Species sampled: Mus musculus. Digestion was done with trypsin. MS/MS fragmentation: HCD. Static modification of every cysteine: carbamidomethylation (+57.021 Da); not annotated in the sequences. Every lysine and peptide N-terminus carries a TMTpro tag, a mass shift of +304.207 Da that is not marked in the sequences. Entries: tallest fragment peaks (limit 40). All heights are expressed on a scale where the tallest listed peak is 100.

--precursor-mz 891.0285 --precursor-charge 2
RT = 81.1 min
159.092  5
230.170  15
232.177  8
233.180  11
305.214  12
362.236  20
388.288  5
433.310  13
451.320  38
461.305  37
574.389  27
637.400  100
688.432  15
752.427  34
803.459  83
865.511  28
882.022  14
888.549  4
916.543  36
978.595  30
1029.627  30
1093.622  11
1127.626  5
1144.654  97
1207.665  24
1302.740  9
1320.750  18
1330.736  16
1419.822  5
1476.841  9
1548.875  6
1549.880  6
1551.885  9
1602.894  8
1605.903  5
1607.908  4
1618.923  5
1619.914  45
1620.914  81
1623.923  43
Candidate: GVINDILDWK
ID confidence: very high, 99%
Formula: C70[13C]14H135N15[15N]4O22 | Precursor error: +2.5 ppm | Bonds covered: 9 of 9 | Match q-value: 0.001 | Protein match: Acetyl-CoA carboxylase 1 (Acaca, Q5SWU9) | Location: 2199-2208 | Neutral mass: 1780.042 Da
Annotation:
159.092  5 = imm W
230.170  15 = unknown
232.177  8 = unknown
233.180  11 = unknown
305.214  12 = tag ion
362.236  20 = b1+
388.288  5 = unknown
433.310  13 = a2+
451.320  38 = y1+
461.305  37 = b2+
574.389  27 = b3+
637.400  100 = y2+
688.432  15 = b4+
752.427  34 = y3+
803.459  83 = b5+
865.511  28 = y4+
882.022  14 = parent-H2O++
888.549  4 = a6+
916.543  36 = b6+
978.595  30 = y5+
1029.627  30 = b7+
1093.622  11 = y6+
1127.626  5 = b8-NH3+
1144.654  97 = b8+
1207.665  24 = y7+
1302.740  9 = y8-H2O+
1320.750  18 = y8+
1330.736  16 = b9+
1419.822  5 = y9+
1476.841  9 = unknown
1548.875  6 = unknown
1549.880  6 = unknown
1551.885  9 = unknown
1602.894  8 = unknown
1605.903  5 = unknown
1607.908  4 = unknown
1618.923  5 = unknown
1619.914  45 = unknown
1620.914  81 = unknown
1623.923  43 = unknown